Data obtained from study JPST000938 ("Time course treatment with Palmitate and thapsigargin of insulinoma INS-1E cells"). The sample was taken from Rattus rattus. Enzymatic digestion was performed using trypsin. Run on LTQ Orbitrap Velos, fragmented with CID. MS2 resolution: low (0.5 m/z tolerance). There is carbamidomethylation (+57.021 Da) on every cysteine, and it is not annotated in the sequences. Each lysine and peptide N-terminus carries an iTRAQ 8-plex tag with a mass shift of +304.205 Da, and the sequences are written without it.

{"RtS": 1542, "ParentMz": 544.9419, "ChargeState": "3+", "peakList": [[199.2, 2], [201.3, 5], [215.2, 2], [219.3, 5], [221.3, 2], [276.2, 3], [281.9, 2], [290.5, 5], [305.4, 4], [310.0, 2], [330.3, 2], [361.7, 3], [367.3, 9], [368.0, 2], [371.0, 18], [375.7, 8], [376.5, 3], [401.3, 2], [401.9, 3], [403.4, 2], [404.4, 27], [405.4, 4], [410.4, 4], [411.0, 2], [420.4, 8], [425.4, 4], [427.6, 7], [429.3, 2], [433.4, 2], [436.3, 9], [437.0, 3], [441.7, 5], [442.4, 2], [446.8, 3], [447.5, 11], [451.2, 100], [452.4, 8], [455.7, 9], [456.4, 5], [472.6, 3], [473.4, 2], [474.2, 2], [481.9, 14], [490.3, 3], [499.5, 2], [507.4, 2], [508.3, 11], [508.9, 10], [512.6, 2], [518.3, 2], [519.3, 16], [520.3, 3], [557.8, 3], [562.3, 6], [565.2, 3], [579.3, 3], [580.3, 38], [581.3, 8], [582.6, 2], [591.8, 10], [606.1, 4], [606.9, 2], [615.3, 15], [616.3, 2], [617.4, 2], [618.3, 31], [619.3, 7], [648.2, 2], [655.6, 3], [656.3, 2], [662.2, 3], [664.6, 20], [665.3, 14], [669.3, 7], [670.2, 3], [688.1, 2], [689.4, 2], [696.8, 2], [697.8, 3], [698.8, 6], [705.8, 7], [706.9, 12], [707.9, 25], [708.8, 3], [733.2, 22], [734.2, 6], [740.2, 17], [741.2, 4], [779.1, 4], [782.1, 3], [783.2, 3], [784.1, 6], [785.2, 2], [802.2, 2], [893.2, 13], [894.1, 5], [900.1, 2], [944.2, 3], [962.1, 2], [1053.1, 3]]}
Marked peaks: y(1) (451.2), y(2) (580.3), y(3) (740.2), y(3)^2 (371.0), y(5)^2 (508.3), y(7)^2 (615.3), b(1) (404.4), b(2) (519.3), b(3) (618.3), b(4) (733.2), b(4)^2 (367.3), b(5) (893.2), b(5)^2 (447.5), b(7)^2 (591.8), b(1) M+1 (405.4), y(1) M+1 (452.4), b(2) M+1 (520.3), y(2) M+1 (581.3), b(3) M+1 (619.3), b(4) M+1 (734.2), y(3) M+1 (741.2), b(5) M+1 (894.1)
Proposed peptide: VDVDCCEK 0.99
Calculated mass: 1631.8109 Da | Precursor error: -4.3 ppm | Share of listed intensity explained: 53% | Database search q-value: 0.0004 | Precursor neutral mass: 1631.804 Da